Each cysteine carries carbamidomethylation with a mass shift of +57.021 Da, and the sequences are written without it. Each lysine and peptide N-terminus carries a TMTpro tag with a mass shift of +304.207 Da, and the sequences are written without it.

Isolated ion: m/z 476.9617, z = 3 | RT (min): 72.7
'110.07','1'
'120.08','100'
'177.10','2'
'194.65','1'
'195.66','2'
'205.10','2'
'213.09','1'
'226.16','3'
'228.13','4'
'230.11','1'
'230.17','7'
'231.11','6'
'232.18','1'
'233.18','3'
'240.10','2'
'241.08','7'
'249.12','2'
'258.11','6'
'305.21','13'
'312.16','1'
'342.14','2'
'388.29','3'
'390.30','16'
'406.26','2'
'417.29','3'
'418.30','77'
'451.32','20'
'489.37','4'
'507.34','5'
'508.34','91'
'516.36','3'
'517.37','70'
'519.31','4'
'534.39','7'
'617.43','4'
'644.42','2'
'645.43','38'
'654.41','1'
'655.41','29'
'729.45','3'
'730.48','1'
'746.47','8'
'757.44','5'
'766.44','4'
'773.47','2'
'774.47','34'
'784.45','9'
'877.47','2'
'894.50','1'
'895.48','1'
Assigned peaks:
y1 +K: 451.32
y1(2+): 226.16
y2 +G: 508.34
y3 +F: 655.41
y4 +E: 784.45
b1 +I: 418.30
b2 +V: 517.37
b3 +Q: 645.43
b4 +E: 774.47
y4-H2O: 766.44
y5-H2O: 894.50
y5-NH3: 895.48
b4-NH3: 757.44
a1: 390.30
a2: 489.37
a3: 617.43
a4: 746.47
int. FG-CO: 177.10
int. FG: 205.10
int. VQ: 228.13
int. QE-CO: 230.11
int. QE-H2O: 240.10
int. QE: 258.11
imm(F): 120.08
intact tag: 305.21
Peptide: IVQEFGK
Est. probability: 0.99
Elemental formula: C54[13C]14H111N11[15N]4O17 | Calculated monoisotopic mass: 1427.8633 Da | Precursor error: -0.1 ppm | Cleavages seen: 6 of 6 | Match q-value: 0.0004 | From protein: STAM-binding protein (Stambp, Q8R424) | Position in protein: 181-187 | Taxon: Rattus norvegicus | Measured neutral mass: 1427.863 Da

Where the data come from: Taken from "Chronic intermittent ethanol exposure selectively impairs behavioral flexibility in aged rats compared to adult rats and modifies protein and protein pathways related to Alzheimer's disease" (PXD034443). In terms of species, the sample is from Rattus norvegicus. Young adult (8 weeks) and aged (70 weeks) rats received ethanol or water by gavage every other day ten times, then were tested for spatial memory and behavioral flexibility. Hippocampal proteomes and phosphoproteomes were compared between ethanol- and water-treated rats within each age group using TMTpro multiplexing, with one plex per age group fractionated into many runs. Experimental condition: material: hippocampus; time: young adult (8 weeks old at start); tmt mix: ethanol gavage and water gavage rats; fraction: 9. Proteins were proteolysed with trypsin. The spectra were recorded on Q Exactive HF.